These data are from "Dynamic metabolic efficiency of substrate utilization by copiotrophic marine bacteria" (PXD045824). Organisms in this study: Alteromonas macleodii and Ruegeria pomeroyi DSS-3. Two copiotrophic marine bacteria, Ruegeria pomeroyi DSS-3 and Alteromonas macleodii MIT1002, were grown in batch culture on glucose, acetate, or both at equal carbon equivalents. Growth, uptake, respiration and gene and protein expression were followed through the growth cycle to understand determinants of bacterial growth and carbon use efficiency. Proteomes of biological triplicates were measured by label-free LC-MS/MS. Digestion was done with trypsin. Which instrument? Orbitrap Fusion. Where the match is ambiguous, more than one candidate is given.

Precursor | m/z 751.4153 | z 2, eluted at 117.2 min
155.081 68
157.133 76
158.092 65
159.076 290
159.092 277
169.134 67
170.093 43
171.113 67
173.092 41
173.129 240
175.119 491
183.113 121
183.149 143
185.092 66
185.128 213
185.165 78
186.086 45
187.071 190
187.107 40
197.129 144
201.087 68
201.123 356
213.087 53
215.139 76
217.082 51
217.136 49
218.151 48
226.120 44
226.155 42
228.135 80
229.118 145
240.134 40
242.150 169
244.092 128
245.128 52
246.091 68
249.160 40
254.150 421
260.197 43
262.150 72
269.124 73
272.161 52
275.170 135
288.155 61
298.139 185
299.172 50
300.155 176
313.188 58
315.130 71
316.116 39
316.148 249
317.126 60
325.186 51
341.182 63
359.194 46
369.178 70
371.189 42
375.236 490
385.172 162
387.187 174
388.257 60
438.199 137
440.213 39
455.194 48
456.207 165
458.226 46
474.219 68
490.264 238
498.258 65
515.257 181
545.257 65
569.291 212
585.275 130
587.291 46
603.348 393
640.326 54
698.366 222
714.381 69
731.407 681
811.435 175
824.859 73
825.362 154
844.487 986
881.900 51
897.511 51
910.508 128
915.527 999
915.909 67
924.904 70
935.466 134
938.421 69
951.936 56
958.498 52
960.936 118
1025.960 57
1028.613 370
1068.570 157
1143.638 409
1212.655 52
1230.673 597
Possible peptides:
* ASLSDLALQLDLSR - very strong
PTMs: none; Formula: C64H112N18O23; Calculated monoisotopic mass: 1500.8148 Da; Mass error: +0.8 ppm; Bonds covered: 12 of 13; Protein: Transcriptional regulator, AsnC family (SPO2118, Q5LRK9); Residues: 18-31; Measured neutral mass: 1500.816 Da
Fragment ions: y8 = 915.527, y7 = 844.487, y6 = 731.407, y11 = 1230.673, y1 = 175.119, y3 = 375.236, b3-H2O = 254.150, y10 = 1143.638, y5 = 603.348, y9 = 1028.613, internal-SL = 201.123, b2 = 159.076, internal-LSD = 316.148, internal-SL-CO = 173.129, y4 = 490.264, internal-LA = 185.128, b6-H2O = 569.291, internal-LSD-H2O = 298.139, internal-DLA = 300.155, internal-SDLA = 387.187, internal-LQ = 242.150, b5-H2O = 456.207, internal-DL = 229.118, internal-SL-H2O = 183.113, internal-LA-CO = 157.133, y2 = 262.150, y6-NH3 = 714.381, b5 = 474.219, y1-NH3 = 158.092, b4-H2O = 341.182, internal-SLS = 288.155, internal-ALQ = 313.188, b7-H2O = 640.326, y11-H2O = 1212.655, b3 = 272.161, y2-NH3 = 245.128, y8-H2O = 897.511, b4 = 359.194